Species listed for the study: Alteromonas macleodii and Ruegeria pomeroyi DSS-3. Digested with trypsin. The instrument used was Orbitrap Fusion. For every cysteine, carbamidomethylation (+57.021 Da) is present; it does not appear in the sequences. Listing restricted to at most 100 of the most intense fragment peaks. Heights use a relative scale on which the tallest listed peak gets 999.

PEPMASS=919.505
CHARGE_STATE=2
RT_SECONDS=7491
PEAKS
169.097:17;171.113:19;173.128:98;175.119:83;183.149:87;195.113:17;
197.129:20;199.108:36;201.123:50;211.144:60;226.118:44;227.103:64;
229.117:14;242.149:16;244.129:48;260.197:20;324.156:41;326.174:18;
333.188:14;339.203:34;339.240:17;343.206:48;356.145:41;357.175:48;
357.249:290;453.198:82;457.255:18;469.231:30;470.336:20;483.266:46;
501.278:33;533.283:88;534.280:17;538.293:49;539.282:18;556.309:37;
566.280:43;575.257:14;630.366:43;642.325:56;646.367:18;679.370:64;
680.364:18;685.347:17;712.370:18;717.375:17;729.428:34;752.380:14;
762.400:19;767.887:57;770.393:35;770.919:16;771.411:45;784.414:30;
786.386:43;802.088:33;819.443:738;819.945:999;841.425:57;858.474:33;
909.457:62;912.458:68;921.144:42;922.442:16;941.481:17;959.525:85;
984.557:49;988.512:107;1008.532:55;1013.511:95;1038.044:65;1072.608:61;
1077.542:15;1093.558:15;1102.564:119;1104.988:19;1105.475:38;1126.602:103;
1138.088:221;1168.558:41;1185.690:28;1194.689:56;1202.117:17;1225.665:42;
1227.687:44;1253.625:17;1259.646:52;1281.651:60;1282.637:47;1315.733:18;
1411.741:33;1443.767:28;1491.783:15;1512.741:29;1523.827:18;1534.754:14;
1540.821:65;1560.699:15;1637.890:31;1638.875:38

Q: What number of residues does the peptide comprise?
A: 16 amino acid residues.

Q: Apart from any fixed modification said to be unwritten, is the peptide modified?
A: None to report.

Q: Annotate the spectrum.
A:
- 260.20: y2 +LK
- 357.25: y3 +P
- 470.34: y4 +L
- 630.37: y5 +C
- 729.43: y6 +V
- 858.47: y7 +E
- 959.53: y8 +T
- 1072.61: y9 +L
- 1185.69: y10 +L
- 1443.77: y12 +EE
- 1540.82: y13 +P
- 770.92: y13^2+
- 1637.89: y14 +P
- 819.44: y14^2+
- 201.12: b2 +TV
- 339.24: y3-H2O
- 762.40: y13-NH3^2+
- 173.13: a2
- 324.16: internal PPE
- 356.15: internal PEE
- 453.20: internal PPEE
- 469.23: internal PEEL
- 566.28: internal PPEEL
- 679.37: internal PPEELL
- 819.95: y14^2+ isotope

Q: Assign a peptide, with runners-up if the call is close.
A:
1) TVPPEELLTEVCLPLK - almost certain, 99%
Likely also present: RDGM(+15.99)VPGIVFGGDNEPLPIQIPFNR (3+), giving y1 175.12, y4 533.28, b5 575.26, y5 646.37, b9 941.48, y8 984.56